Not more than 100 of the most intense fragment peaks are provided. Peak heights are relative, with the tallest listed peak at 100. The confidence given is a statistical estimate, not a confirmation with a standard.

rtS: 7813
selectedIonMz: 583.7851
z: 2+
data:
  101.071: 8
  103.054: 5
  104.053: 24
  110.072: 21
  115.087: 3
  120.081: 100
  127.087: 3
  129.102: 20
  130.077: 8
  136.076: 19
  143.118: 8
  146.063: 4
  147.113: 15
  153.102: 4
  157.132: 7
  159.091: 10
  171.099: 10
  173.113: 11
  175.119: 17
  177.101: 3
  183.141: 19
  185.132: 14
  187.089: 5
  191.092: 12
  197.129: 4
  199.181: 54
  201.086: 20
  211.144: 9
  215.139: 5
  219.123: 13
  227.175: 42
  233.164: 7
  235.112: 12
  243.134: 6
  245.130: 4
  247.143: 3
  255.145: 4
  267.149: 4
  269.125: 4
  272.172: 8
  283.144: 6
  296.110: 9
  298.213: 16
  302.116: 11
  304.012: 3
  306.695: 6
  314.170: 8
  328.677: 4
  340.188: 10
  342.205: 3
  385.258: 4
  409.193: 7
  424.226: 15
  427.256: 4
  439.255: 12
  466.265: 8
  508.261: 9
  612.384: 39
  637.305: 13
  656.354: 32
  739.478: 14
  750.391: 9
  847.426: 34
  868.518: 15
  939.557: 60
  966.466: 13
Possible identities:
1) MSTPIEVLC[Methylthio]K: near certain, 99%
Modified residues: methylthio (MMTS) blocking on C9
Molecular formula: C49H87N11O15S3
Cleavages seen: 7 of 9
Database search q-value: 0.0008
Neutral mass: 1165.556 Da
Fragment assignments: 147.113 [y1+], 296.110 [y2+], 409.193 [y3+], 508.261 [y4+], 637.305 [y5+], 750.391 [y6+], 424.226 [y7++], 129.102 [y1-H2O+], 302.116 [b3-H2O+], 104.053 [M immonium]

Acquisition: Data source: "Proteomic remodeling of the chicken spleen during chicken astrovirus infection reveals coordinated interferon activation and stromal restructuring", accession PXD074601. The sample was obtained from Gallus gallus. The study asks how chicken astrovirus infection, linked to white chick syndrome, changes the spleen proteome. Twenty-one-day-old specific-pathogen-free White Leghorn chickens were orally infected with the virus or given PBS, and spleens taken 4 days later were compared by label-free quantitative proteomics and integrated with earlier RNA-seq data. Conditions of this sample: strain: specific-pathogen-free White Leghorn; material: spleen; time: 4 days post-infection. Proteolysis: trypsin. Spectra from Q Exactive.